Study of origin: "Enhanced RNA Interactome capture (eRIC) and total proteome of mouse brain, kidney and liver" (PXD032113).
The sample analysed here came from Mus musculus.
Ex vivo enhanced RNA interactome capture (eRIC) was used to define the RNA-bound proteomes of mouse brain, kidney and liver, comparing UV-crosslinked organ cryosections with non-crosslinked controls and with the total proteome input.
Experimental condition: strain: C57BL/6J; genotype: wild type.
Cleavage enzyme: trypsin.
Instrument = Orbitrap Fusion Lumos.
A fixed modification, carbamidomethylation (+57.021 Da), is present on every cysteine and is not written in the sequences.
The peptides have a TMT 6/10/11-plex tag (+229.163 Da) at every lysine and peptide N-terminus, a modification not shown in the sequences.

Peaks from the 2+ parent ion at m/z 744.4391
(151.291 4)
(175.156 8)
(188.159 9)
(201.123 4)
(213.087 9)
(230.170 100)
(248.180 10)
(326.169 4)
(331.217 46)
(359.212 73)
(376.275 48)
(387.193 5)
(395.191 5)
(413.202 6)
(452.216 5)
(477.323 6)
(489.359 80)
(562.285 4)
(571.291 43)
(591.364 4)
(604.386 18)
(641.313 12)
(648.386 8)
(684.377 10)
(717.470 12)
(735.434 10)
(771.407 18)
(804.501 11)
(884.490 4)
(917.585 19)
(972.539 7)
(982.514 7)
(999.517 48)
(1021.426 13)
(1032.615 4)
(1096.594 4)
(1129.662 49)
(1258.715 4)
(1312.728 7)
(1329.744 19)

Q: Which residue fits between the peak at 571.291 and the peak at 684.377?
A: The spacing comes out at 113.086. That corresponds to leucine or isoleucine (L/I), residue mass 113.084.

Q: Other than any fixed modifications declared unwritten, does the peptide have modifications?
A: None.

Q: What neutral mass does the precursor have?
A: The neutral mass is 1486.864 Da, from (m/z − 1.00728) × 2.

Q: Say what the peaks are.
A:
y1 +K: 376.28
y2 +I: 489.36
y3 +D: 604.39
y4 +L: 717.47
y5 +S: 804.50
y6 +L: 917.59
y7 +D: 1032.62
y8 +P: 1129.66
b1 +E: 359.21
b3 +PD: 571.29
b4 +L: 684.38
b5 +S: 771.41
b6 +L: 884.49
b7 +D: 999.52
a1: 331.22
precursor-H2O++: 735.43
internal LS: 201.12
internal PD: 213.09
internal PDL: 326.17
internal PDLS: 413.20
internal PDLSLD: 641.31
cleaved tag: 230.17

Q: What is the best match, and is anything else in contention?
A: EPDLSLDIK
ID confidence: 99%

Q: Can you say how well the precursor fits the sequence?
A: Error in ppm: -0.8 (calculated m/z 744.4397).

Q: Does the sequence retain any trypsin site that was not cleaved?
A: Missed sites: 0.

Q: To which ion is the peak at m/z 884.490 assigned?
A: m/z 884.490, ion b6, the first 6 residues (EPDLSL), charge 1+.